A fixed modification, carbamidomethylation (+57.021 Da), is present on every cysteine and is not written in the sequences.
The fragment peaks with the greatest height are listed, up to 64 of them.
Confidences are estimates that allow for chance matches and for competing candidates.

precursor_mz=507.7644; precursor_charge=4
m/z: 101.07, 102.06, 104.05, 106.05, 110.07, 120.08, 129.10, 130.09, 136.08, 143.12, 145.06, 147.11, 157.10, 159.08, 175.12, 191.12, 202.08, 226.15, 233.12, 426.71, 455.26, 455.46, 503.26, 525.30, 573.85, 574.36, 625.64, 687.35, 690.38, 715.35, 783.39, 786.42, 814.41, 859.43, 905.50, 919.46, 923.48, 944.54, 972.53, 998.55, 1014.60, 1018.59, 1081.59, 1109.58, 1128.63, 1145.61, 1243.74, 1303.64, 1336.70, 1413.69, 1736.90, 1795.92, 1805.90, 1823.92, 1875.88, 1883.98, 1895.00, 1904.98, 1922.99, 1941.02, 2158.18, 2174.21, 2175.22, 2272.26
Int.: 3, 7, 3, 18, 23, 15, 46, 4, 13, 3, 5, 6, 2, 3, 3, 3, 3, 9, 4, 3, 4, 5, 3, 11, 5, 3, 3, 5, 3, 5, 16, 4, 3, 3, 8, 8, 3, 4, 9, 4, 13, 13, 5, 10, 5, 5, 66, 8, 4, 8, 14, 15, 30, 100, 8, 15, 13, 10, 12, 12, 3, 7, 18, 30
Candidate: SGGVFRAPSIHGGSGGRGVSVS
Certainty: high, 90%
PTMs: none; Elemental formula: C85H138N30O28; Theoretical neutral mass: 2027.0297 Da; Share of listed intensity explained: 50%; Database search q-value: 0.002; Taxon: Mus musculus; Precursor neutral mass: 2027.028 Da
Assignments:
ion	m/z
y1+	106.05
y11+	919.46
y20+	1883.98
y21+	1941.02
b2+	145.06
b3+	202.08
b9+	859.43
b10+	972.53
b11+	1109.58
b19+	1736.90
b20+	1823.92
b21+	1922.99
b20-H2O+	1805.90
b21-H2O+	1904.98
a11+	1081.59
a21+	1895.00
precursor-H2O++++	503.26
internal GV-CO	129.10
internal GV	157.10
Imm-H	110.07
Imm-F	120.08

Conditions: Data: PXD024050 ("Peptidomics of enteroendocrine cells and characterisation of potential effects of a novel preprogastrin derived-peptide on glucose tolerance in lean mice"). Derived from Mus musculus. The peptides were not produced by a protease digestion step. Spectrometer: Q Exactive.